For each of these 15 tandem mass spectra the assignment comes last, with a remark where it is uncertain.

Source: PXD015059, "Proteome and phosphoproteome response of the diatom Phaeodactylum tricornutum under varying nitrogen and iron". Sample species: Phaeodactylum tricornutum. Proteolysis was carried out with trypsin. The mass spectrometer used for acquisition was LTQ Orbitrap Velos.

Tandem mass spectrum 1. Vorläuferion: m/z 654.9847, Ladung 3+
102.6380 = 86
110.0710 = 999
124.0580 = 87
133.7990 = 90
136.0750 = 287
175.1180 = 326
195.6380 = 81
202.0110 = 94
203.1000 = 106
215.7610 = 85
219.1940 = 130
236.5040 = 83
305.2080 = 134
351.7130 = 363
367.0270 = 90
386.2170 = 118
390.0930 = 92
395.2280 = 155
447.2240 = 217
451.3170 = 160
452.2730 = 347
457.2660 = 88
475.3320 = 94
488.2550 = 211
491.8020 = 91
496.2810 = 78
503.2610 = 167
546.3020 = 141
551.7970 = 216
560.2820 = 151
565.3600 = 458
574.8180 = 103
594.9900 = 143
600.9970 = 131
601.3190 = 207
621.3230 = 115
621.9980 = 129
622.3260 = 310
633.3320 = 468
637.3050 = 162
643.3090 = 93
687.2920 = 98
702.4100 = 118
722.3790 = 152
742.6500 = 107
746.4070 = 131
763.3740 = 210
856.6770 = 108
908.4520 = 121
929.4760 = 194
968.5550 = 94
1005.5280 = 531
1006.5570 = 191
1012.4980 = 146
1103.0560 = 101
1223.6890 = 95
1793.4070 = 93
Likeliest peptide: (itraq8)-FLHSM(ox)S(ph)NLSVGQSR
ID confidence: strong, 95%
Error: -0.7 ppm | Share of listed intensity explained: 47% | Bond coverage: 9 of 13 | From protein: AAA+ ATPase domain-containing protein (PHATRDRAFT_41501, B7GEE1) | Organism: Phaeodactylum tricornutum
Assigned peaks: 110.07 = imm(H), 175.12 = y1, 305.21 = intact tag, 351.71 = b3(2+), 386.22 = b4-H2O(2+), 395.23 = b4(2+), 447.22 = y4, 452.27 = b1, 503.26 = b6-H3PO4(2+), 546.30 = y5, 560.28 = b7-H3PO4(2+), 565.36 = b2, 622.33 = precursor-H3PO4(3+), 633.33 = y6, 702.41 = b3, 746.41 = y7, 929.48 = y9-H3PO4

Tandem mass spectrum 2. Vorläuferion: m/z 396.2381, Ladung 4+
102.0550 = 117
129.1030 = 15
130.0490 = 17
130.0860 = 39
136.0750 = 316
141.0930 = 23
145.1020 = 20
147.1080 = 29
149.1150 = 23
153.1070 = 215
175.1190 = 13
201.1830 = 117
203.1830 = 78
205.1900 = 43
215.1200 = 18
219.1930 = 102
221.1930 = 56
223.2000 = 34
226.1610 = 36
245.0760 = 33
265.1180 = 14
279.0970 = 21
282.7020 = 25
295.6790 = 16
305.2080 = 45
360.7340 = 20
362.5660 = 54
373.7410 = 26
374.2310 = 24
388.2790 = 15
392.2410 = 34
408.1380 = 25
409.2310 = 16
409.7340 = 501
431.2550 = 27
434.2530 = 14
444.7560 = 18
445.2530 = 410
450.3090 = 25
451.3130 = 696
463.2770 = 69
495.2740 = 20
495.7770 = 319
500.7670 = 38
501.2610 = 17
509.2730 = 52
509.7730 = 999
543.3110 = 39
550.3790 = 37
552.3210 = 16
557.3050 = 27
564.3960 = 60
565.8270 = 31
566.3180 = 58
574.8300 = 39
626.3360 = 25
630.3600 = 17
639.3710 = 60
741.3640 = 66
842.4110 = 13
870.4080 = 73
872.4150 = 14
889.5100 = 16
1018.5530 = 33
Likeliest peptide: (itraq8)-ERLDAELK(itraq8)
ID confidence: strong, 95%
Error: -7.2 ppm | Share of listed intensity explained: 58% | Bond coverage: 6 of 7 | From protein: Small ribosomal subunit protein uS4 N-terminal domain-containing protein (PTTT1_LOCUS29513, A0A8J9X856) | Organism: Phaeodactylum tricornutum
Assigned peaks: 102.06 = imm(E), 226.16 = y1(2+), 282.70 = y2(2+), 295.68 = b2(2+), 305.21 = intact tag, 373.74 = y4-H2O(2+), 374.23 = y4-NH3(2+), 409.73 = b4(2+), 431.26 = y5-H2O(2+), 434.25 = b1, 445.25 = b5(2+), 451.31 = y1, 500.77 = b6-H2O(2+), 501.26 = b6-NH3(2+), 509.77 = b6(2+), 557.31 = b7-H2O(2+), 564.40 = y2, 566.32 = b7(2+), 889.51 = b5, 1018.55 = b6

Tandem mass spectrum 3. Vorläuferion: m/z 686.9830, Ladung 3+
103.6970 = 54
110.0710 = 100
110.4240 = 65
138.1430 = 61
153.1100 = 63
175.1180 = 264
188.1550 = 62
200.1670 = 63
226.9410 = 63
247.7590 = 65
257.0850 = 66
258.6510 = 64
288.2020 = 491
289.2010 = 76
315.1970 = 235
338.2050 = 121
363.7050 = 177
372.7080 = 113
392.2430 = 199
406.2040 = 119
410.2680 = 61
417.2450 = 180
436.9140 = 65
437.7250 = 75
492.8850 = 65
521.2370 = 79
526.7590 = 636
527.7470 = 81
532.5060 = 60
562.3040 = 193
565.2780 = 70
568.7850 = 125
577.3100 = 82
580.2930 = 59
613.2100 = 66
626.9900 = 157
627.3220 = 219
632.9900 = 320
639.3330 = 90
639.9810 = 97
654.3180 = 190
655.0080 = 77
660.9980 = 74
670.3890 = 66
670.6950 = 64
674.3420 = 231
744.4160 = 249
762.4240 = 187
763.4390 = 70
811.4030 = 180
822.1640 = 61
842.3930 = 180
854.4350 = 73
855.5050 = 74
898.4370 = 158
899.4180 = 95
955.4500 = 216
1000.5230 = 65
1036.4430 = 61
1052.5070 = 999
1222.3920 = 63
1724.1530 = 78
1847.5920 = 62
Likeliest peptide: (itraq8)-STS(ph)LSM(ox)PGSHQEELR
ID confidence: weak, 60%
Alternative assignments: (itraq8)-ST(ph)SLSM(ox)PGSHQEELR [very weak, 30%]
These differ only in where the modification sits.
From protein: Inositol hexakisphosphate and diphosphoinositol-pentakisphosphate kinase (PHATR_46684, B5Y3G0) | Organism: Phaeodactylum tricornutum
Assigned peaks, taking the likeliest candidate: 110.07 = imm(H), 175.12 = y1, 288.20 = y2, 392.24 = b1, 406.20 = y6(2+), 417.25 = y3, 526.76 = y9(2+), 562.30 = b3-H3PO4, 654.32 = precursor-H3PO4(3+), 674.34 = y5, 762.42 = b5-H3PO4, 811.40 = y6, 842.39 = b5-H2O, 898.44 = y7, 955.45 = y8, 1052.51 = y9

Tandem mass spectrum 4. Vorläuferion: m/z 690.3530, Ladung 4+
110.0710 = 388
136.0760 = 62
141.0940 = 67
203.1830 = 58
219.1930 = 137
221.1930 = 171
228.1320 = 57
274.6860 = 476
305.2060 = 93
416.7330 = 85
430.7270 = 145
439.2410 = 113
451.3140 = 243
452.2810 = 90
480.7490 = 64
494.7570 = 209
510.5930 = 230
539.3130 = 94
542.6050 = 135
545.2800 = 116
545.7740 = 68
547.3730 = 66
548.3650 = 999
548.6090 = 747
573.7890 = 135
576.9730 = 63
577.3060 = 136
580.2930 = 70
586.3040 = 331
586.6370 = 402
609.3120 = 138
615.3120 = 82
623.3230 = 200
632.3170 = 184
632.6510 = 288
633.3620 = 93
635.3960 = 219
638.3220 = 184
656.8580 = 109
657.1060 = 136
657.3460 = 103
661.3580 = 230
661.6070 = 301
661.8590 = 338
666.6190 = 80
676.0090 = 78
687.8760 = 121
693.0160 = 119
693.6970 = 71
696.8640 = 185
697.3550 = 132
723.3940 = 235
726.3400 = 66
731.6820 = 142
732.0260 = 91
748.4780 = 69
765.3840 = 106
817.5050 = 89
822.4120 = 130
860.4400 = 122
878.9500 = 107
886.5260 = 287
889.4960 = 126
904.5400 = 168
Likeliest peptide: (itraq8)-FSPSHQTGVFHNLSS(ph)LSPK(itraq8)
ID confidence: moderate, 80%
Alternative assignments: (itraq8)-FSPSHQTGVFHNLS(ph)SLSPK(itraq8) [very weak, 15%]
These differ only in where the modification sits.
From protein: FAD/NAD(P)-binding domain-containing protein (PTTT1_LOCUS10684, A0A8J9TGN5) | Organism: Phaeodactylum tricornutum
Assigned peaks, taking the likeliest candidate: 110.07 = imm(H), 228.13 = int(NL), 274.69 = y2(2+), 430.73 = b5(2+), 451.31 = y1, 452.28 = b1, 494.76 = b6(2+), 510.59 = b11(3+), 539.31 = b2, 545.28 = b7(2+), 548.37 = y2, 548.61 = b12(3+), 573.79 = b8(2+), 586.30 = b13(3+), 586.64 = b13(3+) isotope, 615.31 = b14(3+), 623.32 = b9(2+), 635.40 = y3, 696.86 = b10(2+), 723.39 = b4, 748.48 = y4, 765.38 = b11(2+), 817.51 = y5-H3PO4, 822.41 = b12(2+), 860.44 = b5, 878.95 = b13(2+), 904.54 = y6-H3PO4

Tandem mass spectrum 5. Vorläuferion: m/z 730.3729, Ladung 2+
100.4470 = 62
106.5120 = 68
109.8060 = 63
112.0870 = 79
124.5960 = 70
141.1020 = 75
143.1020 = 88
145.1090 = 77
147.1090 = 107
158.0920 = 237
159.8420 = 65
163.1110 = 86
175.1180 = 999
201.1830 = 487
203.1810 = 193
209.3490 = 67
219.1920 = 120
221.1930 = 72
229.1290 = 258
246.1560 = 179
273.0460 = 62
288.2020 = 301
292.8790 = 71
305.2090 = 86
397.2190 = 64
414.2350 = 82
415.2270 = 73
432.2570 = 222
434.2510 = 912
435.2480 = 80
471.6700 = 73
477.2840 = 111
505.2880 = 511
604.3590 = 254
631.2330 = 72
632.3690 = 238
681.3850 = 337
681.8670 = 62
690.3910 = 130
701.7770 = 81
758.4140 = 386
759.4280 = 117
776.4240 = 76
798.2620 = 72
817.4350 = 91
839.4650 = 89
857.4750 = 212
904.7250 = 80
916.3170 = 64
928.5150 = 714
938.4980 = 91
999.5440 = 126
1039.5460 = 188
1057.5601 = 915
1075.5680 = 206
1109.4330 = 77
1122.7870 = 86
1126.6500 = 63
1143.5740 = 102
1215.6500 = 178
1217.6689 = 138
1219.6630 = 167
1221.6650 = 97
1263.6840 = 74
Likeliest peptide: (itraq8)-EAVGS(ph)SLSVAR
ID confidence: strong, 95%
Error: -5.1 ppm | Share of listed intensity explained: 50% | Bond coverage: 7 of 10 | From protein: ENTH domain-containing protein (PTTT1_LOCUS24079, A0A8J9S9L4) | Organism: Phaeodactylum tricornutum
Assigned peaks: 112.09 = imm(R-NH3), 158.09 = y1-NH3, 175.12 = y1, 229.13 = y2-NH3, 246.16 = y2, 305.21 = intact tag, 415.23 = y4-NH3, 432.26 = y4, 434.25 = b1, 505.29 = b2, 604.36 = b3, 632.37 = y6, 681.39 = precursor-H3PO4(2+), 758.41 = y8-H3PO4, 817.44 = b6-H3PO4, 857.48 = y9-H3PO4, 928.52 = y10-H3PO4

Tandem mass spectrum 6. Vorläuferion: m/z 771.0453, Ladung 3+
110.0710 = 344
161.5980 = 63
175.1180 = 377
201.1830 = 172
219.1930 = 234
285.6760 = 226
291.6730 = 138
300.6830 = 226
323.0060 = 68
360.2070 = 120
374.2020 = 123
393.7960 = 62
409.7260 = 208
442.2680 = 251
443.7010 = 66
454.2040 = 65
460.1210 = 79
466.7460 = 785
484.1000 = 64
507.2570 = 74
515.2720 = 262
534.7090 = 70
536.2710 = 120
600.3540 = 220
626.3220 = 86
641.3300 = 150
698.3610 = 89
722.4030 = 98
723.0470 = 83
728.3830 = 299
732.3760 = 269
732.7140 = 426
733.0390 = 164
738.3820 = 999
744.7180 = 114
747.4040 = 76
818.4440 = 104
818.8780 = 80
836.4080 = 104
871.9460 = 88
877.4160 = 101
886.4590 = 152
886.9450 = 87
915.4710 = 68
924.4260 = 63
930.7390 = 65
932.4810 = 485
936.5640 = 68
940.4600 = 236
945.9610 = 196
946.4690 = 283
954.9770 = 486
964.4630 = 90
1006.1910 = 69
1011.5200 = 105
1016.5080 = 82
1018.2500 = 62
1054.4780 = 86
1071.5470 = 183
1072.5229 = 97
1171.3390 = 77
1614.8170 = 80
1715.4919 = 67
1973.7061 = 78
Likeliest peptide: (itraq8)-HTGFANPLNNQDSS(ph)LRR
ID confidence: weak, 55%
Alternative assignments: (itraq8)-HTGFANPLNNQDS(ph)SLRR [weak, 45%]
These differ only in where the modification sits.
From protein: ABC transporter domain-containing protein (PTTT1_LOCUS23513, A0A8J9T3L7) | Organism: Phaeodactylum tricornutum
Assigned peaks, taking the likeliest candidate: 110.07 = imm(H), 175.12 = y1, 291.67 = b3-H2O(2+), 300.68 = y5-H3PO4(2+), 374.20 = b4(2+), 409.73 = b5(2+), 442.27 = b1, 466.75 = b6(2+), 515.27 = b7(2+), 536.27 = y9-H3PO4(2+), 600.35 = y5-H3PO4, 641.33 = y11-H3PO4(2+), 698.36 = y12-H3PO4(2+), 738.38 = precursor-H3PO4(3+), 747.40 = b4, 818.44 = b5, 915.47 = b6-NH3, 932.48 = b6, 1011.52 = b7-H2O

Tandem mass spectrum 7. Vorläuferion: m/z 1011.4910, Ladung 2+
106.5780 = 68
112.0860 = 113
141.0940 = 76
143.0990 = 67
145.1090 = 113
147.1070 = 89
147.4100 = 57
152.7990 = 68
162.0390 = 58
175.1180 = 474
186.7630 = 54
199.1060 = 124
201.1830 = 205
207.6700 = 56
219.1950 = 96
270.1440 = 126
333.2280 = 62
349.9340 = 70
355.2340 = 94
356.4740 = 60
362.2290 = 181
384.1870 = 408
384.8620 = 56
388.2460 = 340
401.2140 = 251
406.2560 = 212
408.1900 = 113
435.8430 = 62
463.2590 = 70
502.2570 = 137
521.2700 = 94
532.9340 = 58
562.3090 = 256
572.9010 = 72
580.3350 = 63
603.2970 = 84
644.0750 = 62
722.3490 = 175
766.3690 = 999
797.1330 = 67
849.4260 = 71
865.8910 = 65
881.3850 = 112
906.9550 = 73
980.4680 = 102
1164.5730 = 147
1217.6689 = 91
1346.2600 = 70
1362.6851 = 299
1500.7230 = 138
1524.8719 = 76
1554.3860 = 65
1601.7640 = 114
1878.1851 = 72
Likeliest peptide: (itraq8)-TSS(ph)PTAIVDYTTPER
ID confidence: strong, 85%
Alternative assignments: (itraq8)-TS(ph)SPTAIVDYTTPER [very weak, 10%]
These differ only in where the modification sits.
Error: +0.7 ppm | Share of listed intensity explained: 52% | Bond coverage: 10 of 14 | From protein: WW domain-containing protein (PHATRDRAFT_47710, B7G4M2) | Organism: Phaeodactylum tricornutum
Assigned peaks, taking the likeliest candidate: 112.09 = imm(R-NH3), 175.12 = y1, 199.11 = int(PT), 270.14 = int(PTA), 384.19 = y3-NH3, 401.21 = y3, 406.26 = b1, 502.26 = y4, 562.31 = b3-H3PO4, 603.30 = y5, 766.37 = y6, 881.39 = y7, 980.47 = y8, 1164.57 = y10, 1362.69 = y12

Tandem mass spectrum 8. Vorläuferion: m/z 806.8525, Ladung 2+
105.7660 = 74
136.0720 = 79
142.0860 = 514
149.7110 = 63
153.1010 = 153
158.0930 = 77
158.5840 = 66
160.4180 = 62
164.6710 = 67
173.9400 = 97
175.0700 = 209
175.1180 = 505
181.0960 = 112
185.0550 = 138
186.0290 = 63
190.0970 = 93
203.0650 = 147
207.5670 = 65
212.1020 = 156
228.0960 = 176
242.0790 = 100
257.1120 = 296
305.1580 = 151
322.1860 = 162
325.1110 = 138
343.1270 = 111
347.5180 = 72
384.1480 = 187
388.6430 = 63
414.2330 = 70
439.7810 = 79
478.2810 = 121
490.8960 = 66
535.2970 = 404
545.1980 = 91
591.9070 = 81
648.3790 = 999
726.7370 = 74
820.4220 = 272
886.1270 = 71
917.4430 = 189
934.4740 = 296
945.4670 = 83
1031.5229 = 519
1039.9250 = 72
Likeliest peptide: (ac)-VDSGT(ph)PNGDLGGVFR
ID confidence: strong, 90%
Alternative assignments: (ac)-VDS(ph)GTPNGDLGGVFR [very weak, 10%]
These differ only in where the modification sits.
Error: -1.6 ppm | Share of listed intensity explained: 70% | Bond coverage: 10 of 14 | From protein: Uncharacterized protein (PTTT1_LOCUS22896, A0A8J9T5Q8) | Organism: Phaeodactylum tricornutum
Assigned peaks, taking the likeliest candidate: 142.09 = b1, 158.09 = y1-NH3, 175.07 = int(DS-CO), 175.12 = y1, 185.06 = int(DS-H2O), 203.07 = int(DS), 212.10 = int(PN), 257.11 = b2, 305.16 = y2-NH3, 322.19 = y2, 384.15 = int(PNGD), 478.28 = y4, 535.30 = y5, 648.38 = y6, 820.42 = y8, 917.44 = y9-NH3, 934.47 = y9, 1031.52 = y10

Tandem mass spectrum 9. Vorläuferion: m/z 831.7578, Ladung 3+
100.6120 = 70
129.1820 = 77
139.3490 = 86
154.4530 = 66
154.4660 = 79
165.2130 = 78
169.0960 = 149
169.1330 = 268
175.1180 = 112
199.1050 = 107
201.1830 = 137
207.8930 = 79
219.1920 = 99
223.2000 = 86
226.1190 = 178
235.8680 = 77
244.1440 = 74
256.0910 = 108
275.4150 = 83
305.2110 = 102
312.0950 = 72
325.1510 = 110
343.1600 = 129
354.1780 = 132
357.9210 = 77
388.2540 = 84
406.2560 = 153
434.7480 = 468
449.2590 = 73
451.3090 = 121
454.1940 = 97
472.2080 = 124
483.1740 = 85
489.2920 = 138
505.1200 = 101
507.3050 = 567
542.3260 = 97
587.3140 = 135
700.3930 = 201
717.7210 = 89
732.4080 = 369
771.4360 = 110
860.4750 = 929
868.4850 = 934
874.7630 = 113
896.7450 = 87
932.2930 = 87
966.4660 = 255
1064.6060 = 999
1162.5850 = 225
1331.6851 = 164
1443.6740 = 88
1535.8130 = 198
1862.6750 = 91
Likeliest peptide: (itraq8)-TTPQQPTGSEPVPALETIS(ph)R
ID confidence: moderate, 70%
Alternative assignments: (itraq8)-TTPQQPTGSEPVPALET(ph)ISR [very weak, 25%]
These differ only in where the modification sits.
From protein: PH domain-containing protein (PHATRDRAFT_45791, B7FYP2) | Organism: Phaeodactylum tricornutum
Assigned peaks, taking the likeliest candidate: 169.10 = int(PA), 175.12 = y1, 199.11 = int(TP), 226.12 = int(PQ), 244.14 = y2-H3PO4, 305.21 = intact tag, 343.16 = int(PTGS), 354.18 = int(PQQ), 406.26 = b1, 434.75 = y8-H3PO4(2+), 489.29 = b2-H2O, 507.31 = b2, 587.31 = y5-H3PO4, 700.39 = y6-H3PO4, 732.41 = b4, 771.44 = y7-H3PO4, 860.48 = b5, 868.49 = y8-H3PO4, 966.47 = y8, 1064.61 = y10-H3PO4, 1162.59 = y10, 1331.69 = b10, 1535.81 = y15-H3PO4

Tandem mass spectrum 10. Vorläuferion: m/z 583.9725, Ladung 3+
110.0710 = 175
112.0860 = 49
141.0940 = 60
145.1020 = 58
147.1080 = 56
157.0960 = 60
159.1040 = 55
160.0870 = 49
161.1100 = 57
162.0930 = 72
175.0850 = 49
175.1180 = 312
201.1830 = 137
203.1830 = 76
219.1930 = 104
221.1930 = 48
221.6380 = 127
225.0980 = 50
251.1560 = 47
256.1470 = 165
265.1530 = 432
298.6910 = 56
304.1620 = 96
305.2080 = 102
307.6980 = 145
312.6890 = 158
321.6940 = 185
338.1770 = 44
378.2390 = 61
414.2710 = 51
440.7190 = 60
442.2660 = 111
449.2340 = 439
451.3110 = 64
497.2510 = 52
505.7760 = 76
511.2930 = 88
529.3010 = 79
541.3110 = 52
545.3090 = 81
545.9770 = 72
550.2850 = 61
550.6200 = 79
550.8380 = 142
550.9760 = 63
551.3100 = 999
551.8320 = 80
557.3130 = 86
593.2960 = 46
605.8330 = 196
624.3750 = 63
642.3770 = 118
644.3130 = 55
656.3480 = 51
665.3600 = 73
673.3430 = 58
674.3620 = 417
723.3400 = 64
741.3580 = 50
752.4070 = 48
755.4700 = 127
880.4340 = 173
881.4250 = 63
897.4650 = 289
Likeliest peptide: (itraq8)-HSLLPSQAS(ph)NRR
ID confidence: weak, 50%
Alternative assignments: (itraq8)-HSLLPS(ph)QASNRR [very weak, 35%]
These differ only in where the modification sits.
From protein: Uncharacterized protein (PTTT1_LOCUS53280, A0A8J9SJU3) | Organism: Phaeodactylum tricornutum
Assigned peaks, taking the likeliest candidate: 110.07 = imm(H), 112.09 = imm(R-NH3), 175.12 = y1, 221.64 = b1(2+), 256.15 = b2-H2O(2+), 265.15 = b2(2+), 305.21 = intact tag, 312.69 = b3-H2O(2+), 321.69 = b3(2+), 378.24 = b4(2+), 414.27 = a1, 442.27 = b1, 449.23 = y8-H3PO4(2+), 505.78 = y9-H3PO4(2+), 511.29 = b2-H2O, 529.30 = b2, 551.31 = precursor-H3PO4(3+), 605.83 = y11-H3PO4(2+), 624.38 = b3-H2O, 642.38 = b3, 644.31 = b9-H2O(2+), 755.47 = b4, 897.47 = y8-H3PO4

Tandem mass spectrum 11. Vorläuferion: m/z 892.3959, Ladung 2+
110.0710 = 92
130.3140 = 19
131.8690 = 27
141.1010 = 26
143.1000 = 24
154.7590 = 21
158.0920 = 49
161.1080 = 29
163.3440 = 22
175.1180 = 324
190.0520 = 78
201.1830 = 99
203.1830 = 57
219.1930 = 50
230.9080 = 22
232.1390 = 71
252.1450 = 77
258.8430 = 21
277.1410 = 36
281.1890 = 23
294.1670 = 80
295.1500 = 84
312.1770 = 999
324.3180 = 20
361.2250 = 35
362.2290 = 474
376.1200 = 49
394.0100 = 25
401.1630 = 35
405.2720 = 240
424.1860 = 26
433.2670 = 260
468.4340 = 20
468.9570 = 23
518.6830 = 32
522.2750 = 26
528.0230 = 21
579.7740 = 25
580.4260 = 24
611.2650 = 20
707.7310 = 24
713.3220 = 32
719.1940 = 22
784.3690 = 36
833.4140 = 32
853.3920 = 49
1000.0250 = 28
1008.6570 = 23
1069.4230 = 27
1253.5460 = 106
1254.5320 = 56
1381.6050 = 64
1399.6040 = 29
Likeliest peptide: (itraq8)-GAPSTDS(ph)ASAAGDHR
ID confidence: strong, 95%
Error: -3.8 ppm | Share of listed intensity explained: 69% | Bond coverage: 7 of 14 | From protein: Uncharacterized protein (PTTT1_LOCUS14408, A0A8J9T2J3) | Organism: Phaeodactylum tricornutum
Assigned peaks: 110.07 = imm(H), 158.09 = y1-NH3, 175.12 = y1, 294.17 = y2-H2O, 295.15 = y2-NH3, 312.18 = y2, 362.23 = b1, 401.16 = int(PSTD), 405.27 = a2, 433.27 = b2, 713.32 = y7, 784.37 = y8, 833.41 = b6, 853.39 = y9-H3PO4, 1253.55 = y13-H3PO4

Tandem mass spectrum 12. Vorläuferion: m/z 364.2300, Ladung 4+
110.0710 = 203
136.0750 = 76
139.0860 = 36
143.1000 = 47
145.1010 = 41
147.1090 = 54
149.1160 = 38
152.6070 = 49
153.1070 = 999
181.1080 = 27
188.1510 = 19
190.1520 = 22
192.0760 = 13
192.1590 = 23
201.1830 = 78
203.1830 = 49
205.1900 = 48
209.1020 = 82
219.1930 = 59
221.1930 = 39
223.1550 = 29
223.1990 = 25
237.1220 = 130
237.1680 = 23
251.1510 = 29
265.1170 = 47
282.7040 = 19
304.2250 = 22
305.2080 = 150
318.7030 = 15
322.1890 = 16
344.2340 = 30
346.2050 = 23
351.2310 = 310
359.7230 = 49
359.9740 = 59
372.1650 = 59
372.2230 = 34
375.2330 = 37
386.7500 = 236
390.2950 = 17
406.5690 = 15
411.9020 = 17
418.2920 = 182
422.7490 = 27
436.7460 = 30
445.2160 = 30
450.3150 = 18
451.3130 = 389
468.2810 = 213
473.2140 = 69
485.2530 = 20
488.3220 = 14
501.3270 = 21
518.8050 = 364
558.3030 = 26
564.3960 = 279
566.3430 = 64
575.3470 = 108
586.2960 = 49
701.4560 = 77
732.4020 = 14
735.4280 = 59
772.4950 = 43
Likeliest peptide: (itraq8)-LTYAHIK(itraq8)
ID confidence: very strong, 99%
Error: -0.4 ppm | Share of listed intensity explained: 59% | Bond coverage: 6 of 6 | From protein: H(+)-transporting two-sector ATPase (PTTT1_LOCUS9686, A0A8J9X105) | Organism: Phaeodactylum tricornutum
Assigned peaks: 110.07 = imm(H), 136.08 = imm(Y), 181.11 = int(AH-CO), 209.10 = int(AH), 237.12 = int(TY-CO), 265.12 = int(TY), 282.70 = y2(2+), 305.21 = intact tag, 346.21 = y6(3+), 351.23 = y3(2+), 359.72 = precursor-H2O(4+), 359.97 = precursor-NH3(4+), 372.17 = int(YAH), 386.75 = y4(2+), 390.30 = a1, 418.29 = b1, 436.75 = b5-H2O(2+), 451.31 = y1, 468.28 = y5(2+), 473.21 = int(TYAH), 501.33 = b2-H2O, 518.81 = y6(2+), 564.40 = y2, 701.46 = y3, 735.43 = b4-H2O, 772.50 = y4

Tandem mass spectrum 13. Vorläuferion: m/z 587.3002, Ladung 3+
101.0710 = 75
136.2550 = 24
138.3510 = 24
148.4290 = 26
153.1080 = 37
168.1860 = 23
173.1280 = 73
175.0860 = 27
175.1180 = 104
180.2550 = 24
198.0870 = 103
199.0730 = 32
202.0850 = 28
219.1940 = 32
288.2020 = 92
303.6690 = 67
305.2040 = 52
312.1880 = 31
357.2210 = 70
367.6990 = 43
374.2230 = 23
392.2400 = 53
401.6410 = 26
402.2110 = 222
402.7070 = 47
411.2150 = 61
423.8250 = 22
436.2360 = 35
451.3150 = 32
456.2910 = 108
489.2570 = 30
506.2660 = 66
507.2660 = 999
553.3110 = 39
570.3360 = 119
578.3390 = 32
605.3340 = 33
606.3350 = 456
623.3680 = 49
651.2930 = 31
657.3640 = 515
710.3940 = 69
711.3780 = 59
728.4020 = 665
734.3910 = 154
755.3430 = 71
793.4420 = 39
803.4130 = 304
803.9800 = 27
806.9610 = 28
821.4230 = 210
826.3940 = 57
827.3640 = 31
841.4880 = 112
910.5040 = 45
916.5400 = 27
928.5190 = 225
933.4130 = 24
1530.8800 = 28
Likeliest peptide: (itraq8)-SDVQSLASNVS(ph)LR
ID confidence: very strong, 99%
Error: -1.8 ppm | Share of listed intensity explained: 72% | Bond coverage: 8 of 12 | From protein: Inward rectifier potassium channel C-terminal domain-containing protein (PTTT1_LOCUS3950, A0A8J9RZT0) | Organism: Phaeodactylum tricornutum
Assigned peaks: 101.07 = imm(Q), 175.12 = y1, 288.20 = y2, 357.22 = y3-H3PO4, 392.24 = b1, 456.29 = y4-H3PO4, 489.26 = b2-H2O, 507.27 = b2, 570.34 = y5-H3PO4, 578.34 = a3, 606.34 = b3, 651.29 = y5-NH3, 657.36 = y6-H3PO4, 728.40 = y7-H3PO4, 734.39 = b4, 755.34 = y6, 803.41 = b5-H2O, 821.42 = b5, 841.49 = y8-H3PO4, 928.52 = y9-H3PO4

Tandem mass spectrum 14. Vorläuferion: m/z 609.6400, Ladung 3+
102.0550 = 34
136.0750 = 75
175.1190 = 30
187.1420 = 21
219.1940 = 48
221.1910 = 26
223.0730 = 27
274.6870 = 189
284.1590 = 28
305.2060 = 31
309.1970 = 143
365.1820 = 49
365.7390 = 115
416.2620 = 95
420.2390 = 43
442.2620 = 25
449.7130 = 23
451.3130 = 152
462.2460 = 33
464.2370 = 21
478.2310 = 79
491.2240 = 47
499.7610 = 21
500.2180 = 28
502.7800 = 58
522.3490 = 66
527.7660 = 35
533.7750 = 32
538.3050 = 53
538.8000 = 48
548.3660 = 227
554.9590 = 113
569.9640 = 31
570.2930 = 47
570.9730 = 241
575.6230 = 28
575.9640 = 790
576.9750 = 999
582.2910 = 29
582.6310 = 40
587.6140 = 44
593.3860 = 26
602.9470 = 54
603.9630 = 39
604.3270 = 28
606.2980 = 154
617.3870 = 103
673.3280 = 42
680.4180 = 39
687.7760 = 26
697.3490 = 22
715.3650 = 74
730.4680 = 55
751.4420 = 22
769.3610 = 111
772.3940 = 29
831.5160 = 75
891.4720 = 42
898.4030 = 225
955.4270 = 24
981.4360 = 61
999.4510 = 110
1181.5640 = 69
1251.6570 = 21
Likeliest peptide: (itraq8)-LQALTS(ph)RY(ph)AALR
ID confidence: moderate, 80%
Alternative assignments: something unlisted [very weak, 20%]
Assigned peaks: 136.08 = imm(Y), 175.12 = y1, 449.71 = y7-H3PO4(2+), 603.96 = precursor-NH3(3+), 617.39 = b3, 730.47 = b4, 831.52 = b5

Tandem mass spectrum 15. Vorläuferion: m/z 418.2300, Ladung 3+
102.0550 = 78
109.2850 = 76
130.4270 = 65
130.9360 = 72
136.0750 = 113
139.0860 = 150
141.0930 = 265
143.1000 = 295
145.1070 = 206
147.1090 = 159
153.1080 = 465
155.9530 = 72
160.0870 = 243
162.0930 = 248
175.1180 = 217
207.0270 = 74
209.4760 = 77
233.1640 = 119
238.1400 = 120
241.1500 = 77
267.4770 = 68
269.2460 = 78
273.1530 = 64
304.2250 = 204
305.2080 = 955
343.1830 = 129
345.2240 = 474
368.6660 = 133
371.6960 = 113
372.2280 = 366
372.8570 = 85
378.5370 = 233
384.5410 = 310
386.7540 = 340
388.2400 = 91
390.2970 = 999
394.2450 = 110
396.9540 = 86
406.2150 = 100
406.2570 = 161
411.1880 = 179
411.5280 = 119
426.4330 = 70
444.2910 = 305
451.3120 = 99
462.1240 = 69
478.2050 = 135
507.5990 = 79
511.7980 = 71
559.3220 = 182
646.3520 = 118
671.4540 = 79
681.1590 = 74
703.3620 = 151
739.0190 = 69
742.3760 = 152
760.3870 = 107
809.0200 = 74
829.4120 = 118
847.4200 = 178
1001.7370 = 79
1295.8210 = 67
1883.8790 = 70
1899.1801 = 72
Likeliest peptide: (itraq8)-TSGGSDVGIR
ID confidence: very strong, 99%
Error: -3.5 ppm | Share of listed intensity explained: 22% | Bond coverage: 8 of 9 | From protein: Redoxin domain-containing protein (PTTT1_LOCUS50200, A0A8J9TMU1) | Organism: Phaeodactylum tricornutum
Assigned peaks: 175.12 = y1, 343.18 = y7-H2O(2+), 345.22 = y3, 371.70 = y8-H2O(2+), 406.26 = b1, 444.29 = y4, 559.32 = y5, 646.35 = y6, 703.36 = y7, 742.38 = y8-H2O, 760.39 = y8, 829.41 = y9-H2O, 847.42 = y9